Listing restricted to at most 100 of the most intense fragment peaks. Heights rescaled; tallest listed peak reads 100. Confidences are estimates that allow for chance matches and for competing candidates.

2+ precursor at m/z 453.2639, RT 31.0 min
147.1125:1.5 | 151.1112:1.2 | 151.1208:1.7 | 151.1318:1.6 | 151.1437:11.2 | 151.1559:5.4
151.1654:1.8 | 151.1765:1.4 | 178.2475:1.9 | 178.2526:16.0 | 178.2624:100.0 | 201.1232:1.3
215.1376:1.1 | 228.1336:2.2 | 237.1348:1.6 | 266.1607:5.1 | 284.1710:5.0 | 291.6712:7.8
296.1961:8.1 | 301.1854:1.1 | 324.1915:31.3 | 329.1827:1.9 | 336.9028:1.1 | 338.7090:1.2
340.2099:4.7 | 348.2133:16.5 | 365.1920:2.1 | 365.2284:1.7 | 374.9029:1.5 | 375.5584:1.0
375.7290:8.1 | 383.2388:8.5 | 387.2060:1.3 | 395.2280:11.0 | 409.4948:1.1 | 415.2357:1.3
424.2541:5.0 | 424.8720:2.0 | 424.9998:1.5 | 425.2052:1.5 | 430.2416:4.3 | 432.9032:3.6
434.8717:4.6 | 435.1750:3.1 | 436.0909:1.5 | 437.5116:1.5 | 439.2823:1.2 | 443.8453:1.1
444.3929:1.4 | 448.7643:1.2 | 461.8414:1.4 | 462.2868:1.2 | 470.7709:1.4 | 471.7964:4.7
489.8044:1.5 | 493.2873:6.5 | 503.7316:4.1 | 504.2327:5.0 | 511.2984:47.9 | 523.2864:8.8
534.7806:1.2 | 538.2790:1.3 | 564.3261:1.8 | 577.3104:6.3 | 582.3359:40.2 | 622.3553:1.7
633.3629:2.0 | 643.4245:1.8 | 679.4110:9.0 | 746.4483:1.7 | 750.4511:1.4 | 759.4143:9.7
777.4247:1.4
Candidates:
1. (-17.03)-QVIAGAVHK | near certain, 99%
Formula: C41H68N12O11 | Bond coverage: 6 of 8 | Protein match: Modulator of apoptosis 1 (MOAP1, Q96BY2) | Neutral mass: 904.513 Da
Annotated peaks: 147.1125 is y1 | 228.1336 is int(GAV) | 237.1348 is int(VH) | 266.1607 is y2-H2O | 284.1710 is y2 | 291.6712 is y6^2 | 296.1961 is a3 | 324.1915 is b3 | 348.2133 is y7^2 | 365.1920 is int(GAVH) | 365.2284 is y3-H2O | 383.2388 is y3 | 395.2280 is b4 | 511.2984 is y5 | 523.2864 is b6 | 582.3359 is y6 | 622.3553 is b7 | 759.4143 is b8

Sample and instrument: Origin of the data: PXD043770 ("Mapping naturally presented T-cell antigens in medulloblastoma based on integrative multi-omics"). The sample comes from Homo sapiens. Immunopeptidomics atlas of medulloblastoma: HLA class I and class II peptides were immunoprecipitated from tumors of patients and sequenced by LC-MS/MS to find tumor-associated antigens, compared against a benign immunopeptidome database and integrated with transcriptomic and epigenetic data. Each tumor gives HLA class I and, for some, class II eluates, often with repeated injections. Experimental condition: material: brain tumor tissue; clinical group: medulloblastoma; extract: HLA class I immunoprecipitation (W6/32). Was there a digestion step? No, the peptides were measured without protease treatment. Acquisition details: instrument Orbitrap Fusion Lumos, fragmentation CID.